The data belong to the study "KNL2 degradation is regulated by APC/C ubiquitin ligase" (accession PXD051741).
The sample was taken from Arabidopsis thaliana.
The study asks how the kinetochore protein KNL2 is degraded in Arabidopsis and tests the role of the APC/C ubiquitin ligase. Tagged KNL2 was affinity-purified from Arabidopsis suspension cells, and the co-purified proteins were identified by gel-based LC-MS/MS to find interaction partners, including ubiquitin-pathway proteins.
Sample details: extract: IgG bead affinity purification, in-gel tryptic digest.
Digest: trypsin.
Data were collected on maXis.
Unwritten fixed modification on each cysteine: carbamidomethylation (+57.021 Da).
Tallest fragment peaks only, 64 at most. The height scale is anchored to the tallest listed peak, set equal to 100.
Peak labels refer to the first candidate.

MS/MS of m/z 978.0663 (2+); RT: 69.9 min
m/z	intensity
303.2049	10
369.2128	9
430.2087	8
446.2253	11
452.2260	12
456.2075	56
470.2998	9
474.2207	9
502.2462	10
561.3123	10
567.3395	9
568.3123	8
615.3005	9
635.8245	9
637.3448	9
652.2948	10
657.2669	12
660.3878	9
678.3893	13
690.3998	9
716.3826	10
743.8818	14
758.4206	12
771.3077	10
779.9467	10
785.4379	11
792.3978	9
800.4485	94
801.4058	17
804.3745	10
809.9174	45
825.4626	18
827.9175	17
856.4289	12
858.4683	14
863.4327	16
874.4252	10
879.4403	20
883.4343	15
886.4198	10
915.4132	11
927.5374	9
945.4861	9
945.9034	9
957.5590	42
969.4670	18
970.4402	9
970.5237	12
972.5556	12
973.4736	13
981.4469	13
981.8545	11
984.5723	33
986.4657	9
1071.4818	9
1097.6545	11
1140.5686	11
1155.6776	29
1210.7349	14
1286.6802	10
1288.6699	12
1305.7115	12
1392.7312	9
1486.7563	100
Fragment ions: b5 at 470.2998, y8 at 800.4485, b8 at 858.4683, y10 at 984.5723, y11 at 1097.6545, b11 at 1155.6776, y12 at 1210.7349
Possible sequences:
  LSGVLQM[+15.9949]LLAIPSSTPLAK: 90%
Mods: oxidation on M7
Molecular formula: C88H155N21O26S
Theoretical neutral mass: 1954.1173 Da
Precursor error: +0.4 ppm
Share of listed intensity explained: 20%
Order not fixed by the main ion series: L1-L5, Q6-M7, A10-I11, P12-K19